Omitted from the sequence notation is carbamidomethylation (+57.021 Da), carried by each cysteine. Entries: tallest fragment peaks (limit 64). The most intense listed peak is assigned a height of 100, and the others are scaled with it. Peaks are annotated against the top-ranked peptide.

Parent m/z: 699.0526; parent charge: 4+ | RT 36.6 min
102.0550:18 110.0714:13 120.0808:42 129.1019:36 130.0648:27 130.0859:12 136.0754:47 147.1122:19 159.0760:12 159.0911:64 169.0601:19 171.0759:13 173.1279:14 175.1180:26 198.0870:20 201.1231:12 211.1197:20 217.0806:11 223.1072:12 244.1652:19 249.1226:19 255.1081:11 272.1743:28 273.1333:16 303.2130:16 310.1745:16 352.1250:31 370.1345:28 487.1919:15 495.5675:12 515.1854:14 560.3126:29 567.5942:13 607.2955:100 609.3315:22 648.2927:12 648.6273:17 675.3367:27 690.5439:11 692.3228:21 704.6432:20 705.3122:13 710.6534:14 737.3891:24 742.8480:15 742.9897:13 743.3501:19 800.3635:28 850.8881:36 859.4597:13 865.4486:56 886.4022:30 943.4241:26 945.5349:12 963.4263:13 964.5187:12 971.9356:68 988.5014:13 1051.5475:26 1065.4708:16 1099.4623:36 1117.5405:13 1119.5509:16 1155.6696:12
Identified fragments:
175.1180  y1 +R
303.2130  y2 +K
560.3126  y4 +QE
675.3367  y5 +D
859.4597  y7 +AL
988.5014  y8 +E
1117.5405  y9 +E
692.3228  y11(2+) +HE
742.8480  y12(2+) +T
495.5675  y12(3+)
800.3635  y13(2+) +D
850.8881  y14(2+) +T
567.5942  y14(3+)
886.4022  y15(2+) +A
943.4241  y16(2+) +N
971.9356  y17(2+) +G
648.2927  y17(3+)
963.4263  y17-NH3(2+)
169.0601  b2-H2O
370.1345  b5-H2O
102.0550  a1
159.0760  a2
217.0806  int(TD)
110.0714  immonium H
136.0754  immonium Y
159.0911  immonium W
648.6273  y17(3+) 13C
743.3501  y12(2+) 13C
Assignment: EGGGSYNWGNATDTHEEEALDQEKR (99%)
Mods: none | Elemental formula: C115H169N35O47 | Error: -3.5 ppm | Share of listed intensity explained: 45% | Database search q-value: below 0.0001 | Protein match: Plasminogen activator inhibitor 1 RNA-binding protein-like isoform X1 (LOC116301688, A0A6P8IIE3) | Position in protein: 206-230

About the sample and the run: The biological material was derived from Actinia fragacea. Recorded for this sample: material: nematocysts; extract: SDT buffer protein extract, trypsin digest. Proteins were digested with trypsin. Spectrometer: Q Exactive HF.